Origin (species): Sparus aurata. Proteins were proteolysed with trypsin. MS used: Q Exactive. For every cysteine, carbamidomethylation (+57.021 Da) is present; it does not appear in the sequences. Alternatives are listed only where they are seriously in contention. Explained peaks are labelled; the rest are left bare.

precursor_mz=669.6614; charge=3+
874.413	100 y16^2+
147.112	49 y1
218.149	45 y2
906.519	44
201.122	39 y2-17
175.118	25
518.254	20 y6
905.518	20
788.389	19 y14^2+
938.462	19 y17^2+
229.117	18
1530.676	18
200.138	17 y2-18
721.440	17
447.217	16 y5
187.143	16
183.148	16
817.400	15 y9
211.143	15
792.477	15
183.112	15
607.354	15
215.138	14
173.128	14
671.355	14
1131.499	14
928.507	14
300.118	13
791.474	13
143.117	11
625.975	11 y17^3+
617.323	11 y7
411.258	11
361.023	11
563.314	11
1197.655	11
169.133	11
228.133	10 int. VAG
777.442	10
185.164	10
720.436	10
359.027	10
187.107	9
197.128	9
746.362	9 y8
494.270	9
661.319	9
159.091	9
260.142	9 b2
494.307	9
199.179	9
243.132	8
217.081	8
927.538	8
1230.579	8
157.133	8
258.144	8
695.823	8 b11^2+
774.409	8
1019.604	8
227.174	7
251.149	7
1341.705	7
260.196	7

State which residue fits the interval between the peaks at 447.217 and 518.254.
It works out to 71.037, which fits alanine (A) (residue mass 71.037).

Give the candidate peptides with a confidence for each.
1. MKGDYYRYLAEVAGGDAK [99%]